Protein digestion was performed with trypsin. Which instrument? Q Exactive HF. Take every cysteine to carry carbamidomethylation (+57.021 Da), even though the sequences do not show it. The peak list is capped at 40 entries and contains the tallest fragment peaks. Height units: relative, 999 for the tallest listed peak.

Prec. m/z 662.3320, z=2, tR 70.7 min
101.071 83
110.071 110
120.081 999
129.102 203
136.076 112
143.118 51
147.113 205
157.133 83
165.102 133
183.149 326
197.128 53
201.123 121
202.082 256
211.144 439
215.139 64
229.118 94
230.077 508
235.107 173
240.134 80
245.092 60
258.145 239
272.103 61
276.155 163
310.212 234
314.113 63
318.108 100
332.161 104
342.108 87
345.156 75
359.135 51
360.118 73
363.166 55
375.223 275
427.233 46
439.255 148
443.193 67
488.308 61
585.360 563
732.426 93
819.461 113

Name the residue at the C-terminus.
K (lysine).

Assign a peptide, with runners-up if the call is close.
NDFQSFPLVEK - almost certain, 99%

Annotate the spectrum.
y1+ (147.113); y2+ (276.155); y3+ (375.223); y4+ (488.308); y5+ (585.360); y6+ (732.426); y7+ (819.461); b2+ (230.077); y1-H2O+ (129.102); y2-H2O+ (258.145); b3-H2O+ (359.135); b3-NH3+ (360.118); a2+ (202.082); PL-CO internal (183.149); VE-CO internal (201.123); PL internal (211.144); VE internal (229.118); SF internal (235.107); PLV internal (310.212); SFP internal (332.161); FQS-H2O internal (345.156); FQS internal (363.166); PLVE internal (439.255); imm Q (101.071); imm F (120.081)

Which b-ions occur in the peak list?
b2.